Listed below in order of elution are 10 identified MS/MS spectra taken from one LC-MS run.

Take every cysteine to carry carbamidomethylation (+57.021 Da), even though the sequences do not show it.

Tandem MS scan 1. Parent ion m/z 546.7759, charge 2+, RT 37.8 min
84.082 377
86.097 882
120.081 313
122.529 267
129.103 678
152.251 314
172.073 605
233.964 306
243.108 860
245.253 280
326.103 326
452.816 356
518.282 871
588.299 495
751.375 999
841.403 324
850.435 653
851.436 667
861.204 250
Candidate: NGAVYINGER (fairly confident)
Mass error: +1.2 ppm
Organism: Bacillus atrophaeus
Assigned peaks: 751.38 (y(6)), 86.10 (L/I immonium), 243.11 (b(3)), 851.44 (y(7) iso1), 850.44 (y(7)), 172.07 (b(2)), 588.30 (y(5))

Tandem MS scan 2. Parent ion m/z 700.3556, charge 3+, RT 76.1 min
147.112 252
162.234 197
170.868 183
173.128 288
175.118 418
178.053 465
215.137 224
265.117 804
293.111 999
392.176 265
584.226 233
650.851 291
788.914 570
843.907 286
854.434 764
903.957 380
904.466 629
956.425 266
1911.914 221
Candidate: YEVMYIIRPNVDDESKK (fairly confident)
Mass error: +2.1 ppm
Organism: Bacillus atrophaeus
Assigned peaks: 293.11 (b(2)), 265.12 (a(2)), 854.43 (y(14)^2), 904.47 (y(15)^2 iso1), 788.91 (y(13)^2), 903.96 (y(15)^2), 650.85 (y(11)^2), 392.18 (b(3)), 147.11 (y(1))

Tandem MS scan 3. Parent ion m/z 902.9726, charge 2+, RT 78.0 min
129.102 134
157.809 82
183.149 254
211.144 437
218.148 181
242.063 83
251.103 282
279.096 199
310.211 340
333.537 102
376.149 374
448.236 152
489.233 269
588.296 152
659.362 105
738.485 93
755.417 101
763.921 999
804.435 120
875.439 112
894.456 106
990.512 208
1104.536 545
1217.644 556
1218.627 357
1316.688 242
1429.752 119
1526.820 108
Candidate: DYPLVINGEKVETEAK (confident)
Mass error: +2.9 ppm
Organism: Bacillus atrophaeus
Assigned peaks: 763.92 (y(14)^2), 1217.64 (y(11)), 1104.54 (y(10)), 211.14 (int. PL), 376.15 (b(3)), 310.21 (int. PLV), 251.10 (a(2)), 489.23 (b(4)), 183.15 (int. PL-CO), 1316.69 (y(12)), 990.51 (y(9)), 279.10 (b(2)), 218.15 (y(2)), 588.30 (b(5)), 448.24 (y(4)), 129.10 (y(1)-H2O), 804.44 (y(7)), 1429.75 (y(13)), 1526.82 (y(14)), 894.46 (parent-NH3^2), 755.42 (y(14)-NH3^2)

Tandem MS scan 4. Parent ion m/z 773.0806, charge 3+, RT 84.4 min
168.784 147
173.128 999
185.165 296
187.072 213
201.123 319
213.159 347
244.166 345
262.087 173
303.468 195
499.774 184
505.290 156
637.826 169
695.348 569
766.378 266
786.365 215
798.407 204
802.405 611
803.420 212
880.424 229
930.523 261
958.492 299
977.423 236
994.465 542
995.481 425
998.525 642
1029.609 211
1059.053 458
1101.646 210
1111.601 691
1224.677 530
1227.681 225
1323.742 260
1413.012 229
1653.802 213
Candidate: TVNELGRLDILVNNAGEQHPK (fairly confident)
Mass error: +0.6 ppm
Organism: Bacillus atrophaeus
Assigned peaks: 173.13 (a(2)), 1111.60 (b(10)), 998.53 (b(9)), 695.35 (y(6)), 994.47 (y(9)), 1224.68 (b(11)), 1059.05 (y(19)^2), 213.16 (int. LV), 244.17 (y(2)), 201.12 (b(2)), 185.17 (int. LV-CO), 766.38 (y(7)), 1323.74 (b(12)), 880.42 (y(8)), 187.07 (int. GE), 803.42 (b(15)-NH3^2), 499.77 (b(9)^2)

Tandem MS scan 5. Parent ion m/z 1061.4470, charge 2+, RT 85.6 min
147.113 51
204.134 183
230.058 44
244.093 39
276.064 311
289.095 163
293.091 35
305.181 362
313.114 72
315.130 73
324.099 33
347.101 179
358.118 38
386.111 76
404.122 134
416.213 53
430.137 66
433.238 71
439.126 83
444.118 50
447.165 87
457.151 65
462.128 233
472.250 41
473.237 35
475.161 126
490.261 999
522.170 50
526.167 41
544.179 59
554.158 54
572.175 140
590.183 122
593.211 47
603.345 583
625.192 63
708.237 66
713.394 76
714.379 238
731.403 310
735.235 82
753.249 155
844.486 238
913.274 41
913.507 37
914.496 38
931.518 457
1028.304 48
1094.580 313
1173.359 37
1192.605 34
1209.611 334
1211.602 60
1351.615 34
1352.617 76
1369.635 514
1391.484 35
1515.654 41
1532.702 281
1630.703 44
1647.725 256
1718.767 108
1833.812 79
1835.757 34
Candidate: GACDADYCDYSLQIGQTGK (confident)
Mass error: +0.7 ppm
Organism: Bacillus atrophaeus
Assigned peaks: 490.26 (y(5)), 603.35 (y(6)), 1369.64 (y(12)), 931.52 (y(9)), 305.18 (y(3)), 1209.61 (y(11)), 1094.58 (y(10)), 276.06 (int. CD), 731.40 (y(7)), 1532.70 (y(13)), 1647.73 (y(14)), 714.38 (y(7)-NH3), 844.49 (y(8)), 462.13 (int. CDAD), 204.13 (y(2)), 347.10 (int. ACD), 289.10 (b(3)), 753.25 (b(7)), 572.18 (b(6)-H2O), 404.12 (b(4)), 475.16 (b(5)), 590.18 (b(6)), 1718.77 (y(15)), 447.17 (a(5)), 439.13 (int. DYC), 735.24 (b(7)-H2O), 713.39 (y(7)-H2O), 1352.62 (y(12)-NH3), 386.11 (b(4)-H2O), 433.24 (y(4)), 457.15 (b(5)-H2O), 554.16 (int. DYCD), 416.21 (y(4)-NH3), 147.11 (y(1)), 1028.30 (b(9)), 1630.70 (y(14)-NH3), 472.25 (y(5)-H2O), 913.27 (b(8)), 914.50 (y(9)-NH3), 1173.36 (b(10)-H2O), 913.51 (y(9)-H2O), 473.24 (y(5)-NH3), 1391.48 (b(12)), 324.10 (int. YC)

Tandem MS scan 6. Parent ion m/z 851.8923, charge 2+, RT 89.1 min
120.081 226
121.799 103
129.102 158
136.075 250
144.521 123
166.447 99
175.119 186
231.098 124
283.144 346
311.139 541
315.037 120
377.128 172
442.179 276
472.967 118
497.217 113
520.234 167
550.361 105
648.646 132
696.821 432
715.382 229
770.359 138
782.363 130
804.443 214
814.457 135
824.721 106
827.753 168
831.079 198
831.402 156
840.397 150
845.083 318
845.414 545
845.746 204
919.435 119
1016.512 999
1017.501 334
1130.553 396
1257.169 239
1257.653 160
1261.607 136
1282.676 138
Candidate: YFMMNPDKVEAAMR (confident)
Mass error: +1.4 ppm
Organism: Bacillus atrophaeus
Assigned peaks: 1016.51 (y(9)), 311.14 (b(2)), 696.82 (y(12)^2), 1130.55 (y(10)), 283.14 (a(2)), 442.18 (b(3)), 136.08 (Y immonium), 120.08 (F immonium), 804.44 (y(7)), 175.12 (y(1)), 377.13 (int. MMN), 770.36 (y(13)^2), 1261.61 (y(11))

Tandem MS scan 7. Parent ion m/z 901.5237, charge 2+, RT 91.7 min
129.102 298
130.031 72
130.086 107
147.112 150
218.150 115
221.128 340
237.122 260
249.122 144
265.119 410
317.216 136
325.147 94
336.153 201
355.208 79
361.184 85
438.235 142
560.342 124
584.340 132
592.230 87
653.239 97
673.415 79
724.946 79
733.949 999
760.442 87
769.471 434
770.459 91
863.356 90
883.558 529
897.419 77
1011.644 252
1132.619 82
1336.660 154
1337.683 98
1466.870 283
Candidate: TYAPGSTIKPITAAIGLK (fairly confident)
Mass error: -1.2 ppm
Organism: Bacillus atrophaeus
Assigned peaks: 733.95 (y(15)^2), 883.56 (y(9)), 769.47 (y(16)^2), 265.12 (b(2)), 129.10 (y(1)-H2O), 1466.87 (y(15)), 237.12 (a(2)), 1011.64 (y(10)), 336.15 (b(3)), 147.11 (y(1)), 317.22 (y(3)), 584.34 (int. PGSTIK), 130.09 (y(1)-NH3), 724.95 (y(15)-H2O^2), 673.42 (y(7))

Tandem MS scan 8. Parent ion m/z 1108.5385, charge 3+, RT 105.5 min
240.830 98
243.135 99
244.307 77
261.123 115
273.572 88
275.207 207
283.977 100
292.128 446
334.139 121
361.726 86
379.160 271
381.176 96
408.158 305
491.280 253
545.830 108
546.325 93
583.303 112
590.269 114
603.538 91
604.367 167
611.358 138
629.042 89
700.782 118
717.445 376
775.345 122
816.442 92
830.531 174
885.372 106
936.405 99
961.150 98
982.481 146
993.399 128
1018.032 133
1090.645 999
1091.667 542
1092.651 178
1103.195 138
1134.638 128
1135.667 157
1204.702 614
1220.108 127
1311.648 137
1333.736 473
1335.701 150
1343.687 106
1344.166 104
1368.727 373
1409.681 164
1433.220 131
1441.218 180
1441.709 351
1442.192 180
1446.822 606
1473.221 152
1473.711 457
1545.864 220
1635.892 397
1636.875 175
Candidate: GYASPYM[Oxidation]VTDSDKM[Oxidation]EAVLENPYILITDKK (fairly confident)
Mass error: -1.6 ppm
Organism: Bacillus atrophaeus
Assigned peaks: 1090.65 (y(9)), 1204.70 (y(10)), 1446.82 (y(12)), 1333.74 (y(11)), 1473.71 (y(25)^2 iso1), 292.13 (b(3)), 717.45 (y(6)), 1441.71 (y(25)-CH4SO^2 iso1), 408.16 (int. PYM[Oxidation]), 379.16 (b(4)), 491.28 (y(4)), 1545.86 (y(13)), 275.21 (y(2)), 1441.22 (y(25)-CH4SO^2), 830.53 (y(7)), 604.37 (y(5)), 1473.22 (y(25)^2), 1220.11 (y(21)^2), 261.12 (int. PY), 545.83 (y(9)^2), 885.37 (b(8)), 243.14 (int. LE)

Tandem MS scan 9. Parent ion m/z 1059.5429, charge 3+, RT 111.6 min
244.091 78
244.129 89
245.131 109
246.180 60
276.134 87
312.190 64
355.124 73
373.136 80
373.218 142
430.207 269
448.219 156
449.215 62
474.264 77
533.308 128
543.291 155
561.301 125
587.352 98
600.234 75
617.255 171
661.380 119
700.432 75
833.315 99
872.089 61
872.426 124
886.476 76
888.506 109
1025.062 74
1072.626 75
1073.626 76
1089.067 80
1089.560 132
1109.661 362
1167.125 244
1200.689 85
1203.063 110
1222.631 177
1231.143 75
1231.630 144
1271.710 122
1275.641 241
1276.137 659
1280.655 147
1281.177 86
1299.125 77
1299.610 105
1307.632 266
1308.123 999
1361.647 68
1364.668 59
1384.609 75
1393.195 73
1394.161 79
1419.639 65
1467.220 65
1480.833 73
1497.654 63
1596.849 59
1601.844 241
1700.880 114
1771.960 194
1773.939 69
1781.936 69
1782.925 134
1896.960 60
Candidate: MIENEVQGVEYIAVNTDAQALNLSKAEVK (fairly confident)
Mass error: -0.1 ppm
Organism: Bacillus atrophaeus
Assigned peaks: 1167.13 (y(22)^2), 1601.84 (y(15)), 1771.96 (y(17)), 1222.63 (y(23)-NH3^2), 617.26 (b(5)), 1089.56 (y(20)^2 iso1), 1271.71 (y(12)), 661.38 (y(6)), 888.51 (y(8)), 245.13 (b(2)), 1200.69 (y(11)), 1089.07 (y(20)^2), 373.14 (int. ENE), 1073.63 (y(10) iso1), 886.48 (y(17)^2), 1231.14 (y(23)^2), 1072.63 (y(10)), 600.23 (b(5)-NH3), 355.12 (int. ENE-H2O), 1393.20 (b(26)-NH3^2), 246.18 (y(2))

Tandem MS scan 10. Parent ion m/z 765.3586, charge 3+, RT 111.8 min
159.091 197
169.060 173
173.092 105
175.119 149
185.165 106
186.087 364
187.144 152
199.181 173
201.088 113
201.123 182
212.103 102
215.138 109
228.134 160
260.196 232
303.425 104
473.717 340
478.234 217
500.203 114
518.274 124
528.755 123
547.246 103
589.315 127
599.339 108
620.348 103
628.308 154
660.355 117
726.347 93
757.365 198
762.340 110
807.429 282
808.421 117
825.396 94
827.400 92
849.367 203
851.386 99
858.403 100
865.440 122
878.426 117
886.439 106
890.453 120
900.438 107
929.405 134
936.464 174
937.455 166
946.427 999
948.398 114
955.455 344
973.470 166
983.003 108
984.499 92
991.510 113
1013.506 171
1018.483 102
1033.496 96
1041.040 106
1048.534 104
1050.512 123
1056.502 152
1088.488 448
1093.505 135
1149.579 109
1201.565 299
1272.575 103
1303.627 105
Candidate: AEDTWKLEDIFPSDEAWNK (fairly confident)
Mass error: +0.0 ppm
Organism: Bacillus atrophaeus
Assigned peaks: 946.43 (y(8)), 1088.49 (b(9)), 955.46 (b(8)-H2O), 473.72 (y(8)^2), 1201.57 (b(10)), 478.23 (b(8)-H2O^2), 849.37 (y(7)), 159.09 (W immonium), 973.47 (b(8)), 1093.51 (y(9)), 929.41 (y(8)-NH3), 518.27 (y(4)), 201.09 (b(2)), 762.34 (y(6)), 173.09 (a(2)), 547.25 (y(9)^2), 827.40 (b(7)-NH3)

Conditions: The sample derives from Bacillus atrophaeus ATCC 9372. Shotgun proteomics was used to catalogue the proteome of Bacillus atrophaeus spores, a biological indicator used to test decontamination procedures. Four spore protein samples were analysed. Digest: trypsin. Which instrument? Q Exactive HF.